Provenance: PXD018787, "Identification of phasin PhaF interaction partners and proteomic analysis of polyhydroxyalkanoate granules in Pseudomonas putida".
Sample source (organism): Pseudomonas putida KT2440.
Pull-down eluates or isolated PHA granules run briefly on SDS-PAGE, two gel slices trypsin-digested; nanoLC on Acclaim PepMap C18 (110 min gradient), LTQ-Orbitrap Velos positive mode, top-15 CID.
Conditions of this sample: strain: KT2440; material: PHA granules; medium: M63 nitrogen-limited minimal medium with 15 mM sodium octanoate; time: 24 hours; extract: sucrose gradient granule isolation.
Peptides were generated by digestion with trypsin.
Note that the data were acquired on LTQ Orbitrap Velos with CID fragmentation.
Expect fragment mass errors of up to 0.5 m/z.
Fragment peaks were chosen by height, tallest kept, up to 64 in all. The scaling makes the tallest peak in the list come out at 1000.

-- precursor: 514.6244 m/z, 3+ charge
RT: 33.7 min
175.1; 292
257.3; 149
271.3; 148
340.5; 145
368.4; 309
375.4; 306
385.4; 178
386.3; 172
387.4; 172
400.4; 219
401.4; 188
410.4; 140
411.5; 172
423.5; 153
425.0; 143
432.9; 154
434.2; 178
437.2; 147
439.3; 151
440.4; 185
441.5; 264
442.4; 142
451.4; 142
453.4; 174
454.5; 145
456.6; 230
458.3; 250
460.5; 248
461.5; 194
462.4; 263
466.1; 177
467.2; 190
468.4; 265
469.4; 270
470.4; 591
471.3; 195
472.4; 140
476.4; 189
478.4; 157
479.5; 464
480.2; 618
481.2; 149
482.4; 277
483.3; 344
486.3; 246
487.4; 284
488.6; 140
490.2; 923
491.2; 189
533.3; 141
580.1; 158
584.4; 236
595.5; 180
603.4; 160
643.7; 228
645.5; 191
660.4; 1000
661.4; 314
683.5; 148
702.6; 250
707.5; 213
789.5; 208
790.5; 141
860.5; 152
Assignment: KKPQISAEGLDISR, probability 0.99
Formula: C66H116N20O22 | Theoretical neutral mass: 1540.8573 Da | Error: -3.8 ppm | Bonds covered: 11 of 13 | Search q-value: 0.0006 | Protein match: D-amino acid dehydrogenase 2 (dadA2, Q88CB1) | Order not shown by the fragments: P3-Q4, I12-S13
Fragment matches:
175.1; 292 y1
257.3; 149 b2
271.3; 148 ?
340.5; 145 ?
368.4; 309 b7-H2O++
375.4; 306 y3
385.4; 178 ?
386.3; 172 ?
387.4; 172 ?
400.4; 219 ?
401.4; 188 ?
410.4; 140 ?
411.5; 172 ?
423.5; 153 ?
425.0; 143 ?
432.9; 154 ?
434.2; 178 ?
437.2; 147 ?
439.3; 151 ?
440.4; 185 ?
441.5; 264 ?
442.4; 142 ?
451.4; 142 ?
453.4; 174 ?
454.5; 145 ?
456.6; 230 ?
458.3; 250 ?
460.5; 248 ?
461.5; 194 ?
462.4; 263 ?
466.1; 177 ?
467.2; 190 ?
468.4; 265 ?
469.4; 270 ?
470.4; 591 b9++
471.3; 195 ?
472.4; 140 ?
476.4; 189 ?
478.4; 157 ?
479.5; 464 ?
480.2; 618 ?
481.2; 149 ?
482.4; 277 b4
483.3; 344 ?
486.3; 246 ?
487.4; 284 ?
488.6; 140 ?
490.2; 923 y4
491.2; 189 y4 isotope
533.3; 141 ?
580.1; 158 ?
584.4; 236 b11++
595.5; 180 b5
603.4; 160 y5
643.7; 228 y12++
645.5; 191 ?
660.4; 1000 y6
661.4; 314 y6 isotope
683.5; 148 ?
702.6; 250 ?
707.5; 213 y13++
789.5; 208 y7
790.5; 141 ?
860.5; 152 y8